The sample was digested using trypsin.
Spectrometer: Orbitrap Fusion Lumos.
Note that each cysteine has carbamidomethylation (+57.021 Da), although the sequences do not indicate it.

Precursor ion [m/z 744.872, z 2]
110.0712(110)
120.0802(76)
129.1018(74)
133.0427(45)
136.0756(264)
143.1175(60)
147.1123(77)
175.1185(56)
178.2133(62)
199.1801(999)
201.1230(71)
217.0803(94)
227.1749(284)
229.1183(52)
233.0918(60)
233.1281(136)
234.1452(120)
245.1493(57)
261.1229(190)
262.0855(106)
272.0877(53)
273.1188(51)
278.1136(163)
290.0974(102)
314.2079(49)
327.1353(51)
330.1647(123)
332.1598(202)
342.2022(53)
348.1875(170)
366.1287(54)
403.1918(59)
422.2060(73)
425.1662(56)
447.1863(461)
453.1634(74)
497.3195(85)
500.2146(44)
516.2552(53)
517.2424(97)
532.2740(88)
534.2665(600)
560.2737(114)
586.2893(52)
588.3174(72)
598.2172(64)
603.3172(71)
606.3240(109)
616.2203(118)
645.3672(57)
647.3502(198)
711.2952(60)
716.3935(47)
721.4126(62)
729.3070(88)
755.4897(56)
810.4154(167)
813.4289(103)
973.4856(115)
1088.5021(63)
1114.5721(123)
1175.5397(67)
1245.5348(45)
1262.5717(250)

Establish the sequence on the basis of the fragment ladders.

Precursor at m/z 744.872 and 2+, hence neutral mass 1487.729 Da.

y ladder, starting at 19.018 for water plus a proton, read from the C-terminus:
y1 147.1123: +128.0945 = K
y2 234.1452: +87.0329 = S
y3 348.1875: +114.0423 = N
y4 534.2665: +186.0790 = W
y5 647.3502: +113.0837 = L/I
y6 810.4154: +163.0652 = Y
y7 973.4856: +163.0702 = Y
y8 1088.5021: +115.0165 = D
y9 1175.5397: +87.0376 = S
y10 1262.5717: +87.0320 = S
From the final y ion to the whole peptide (MH+): 226.17 = possibly L/I + L/I

For the b series, read from the N-terminus and start from a proton (1.007):
b2 227.1749: +226.1676 = possibly L/I + L/I
b3 314.2079: +87.0330 = S

What the steps support is <gap 226.1676>SSDYYLWNSK; they leave the rest open. I and L are not distinguished.

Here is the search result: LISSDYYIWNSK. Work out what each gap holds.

- LI: calculated 226.168, observed 226.1676
Peptide mass: 1487.730 Da (calculated).

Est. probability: 0.99
Assignments: {"y1-H2O+": 129.1018, "Imm-Y": 136.0756, "y1+": 147.1123, "a2+": 199.1801, "IS internal": 201.1230, "b2+": 227.1749, "y2+": 234.1452, "SSD-H2O internal": 272.0877, "SSD internal": 290.0974, "b3+": 314.2079, "YY internal": 327.1353, "y3+": 348.1875, "SDY internal": 366.1287, "SSDY internal": 453.1634, "y4-H2O+": 516.2552, "y4-NH3+": 517.2424, "y4+": 534.2665, "y5+": 647.3502, "y6+": 810.4154, "y7+": 973.4856, "y8+": 1088.5021, "y9+": 1175.5397, "y10-NH3+": 1245.5348, "y10+": 1262.5717}